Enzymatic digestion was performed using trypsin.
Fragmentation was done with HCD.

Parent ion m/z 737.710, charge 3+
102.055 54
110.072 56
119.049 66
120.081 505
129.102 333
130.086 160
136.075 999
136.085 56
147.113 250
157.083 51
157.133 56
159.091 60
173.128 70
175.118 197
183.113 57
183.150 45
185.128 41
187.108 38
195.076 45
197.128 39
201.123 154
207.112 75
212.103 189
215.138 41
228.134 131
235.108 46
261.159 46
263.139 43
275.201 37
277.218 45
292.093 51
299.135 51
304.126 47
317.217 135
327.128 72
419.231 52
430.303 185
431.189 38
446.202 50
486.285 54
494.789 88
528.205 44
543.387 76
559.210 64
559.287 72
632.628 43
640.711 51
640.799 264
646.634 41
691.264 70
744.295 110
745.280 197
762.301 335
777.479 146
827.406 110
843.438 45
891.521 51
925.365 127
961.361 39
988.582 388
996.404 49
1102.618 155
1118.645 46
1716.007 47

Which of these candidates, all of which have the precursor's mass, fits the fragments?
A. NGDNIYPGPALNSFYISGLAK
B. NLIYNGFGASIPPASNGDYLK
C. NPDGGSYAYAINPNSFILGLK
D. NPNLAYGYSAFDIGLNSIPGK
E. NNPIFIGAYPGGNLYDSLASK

Final answer: C, NPDGGSYAYAINPNSFILGLK. How many b and y ions does each candidate match? 1 for A, 2 for B, 16 for C, 2 for D and 1 for E.

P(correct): 99%
Fragment annotation:
  147.11 y1
  317.22 y3
  430.30 y4
  543.39 y5
  777.48 y7
  891.52 y8
  988.58 y9
  494.79 y9 2+
  1102.62 y10
  212.10 b2
  327.13 b3
  528.21 b6
  691.26 b7
  762.30 b8
  925.37 b9
  996.40 b10
  129.10 y1-H2O
  130.09 y1-NH3
  486.29 y9-NH3 2+
  195.08 b2-NH3
  744.30 b8-H2O
  745.28 b8-NH3
  299.14 a3
  157.13 internal AI-CO
  185.13 internal AI
  207.11 internal YA-CO
  228.13 internal IN
  235.11 internal YA
  261.16 internal FI
  446.20 internal PNSF
  559.29 internal PNSFI
  120.08 imm F
  136.08 imm Y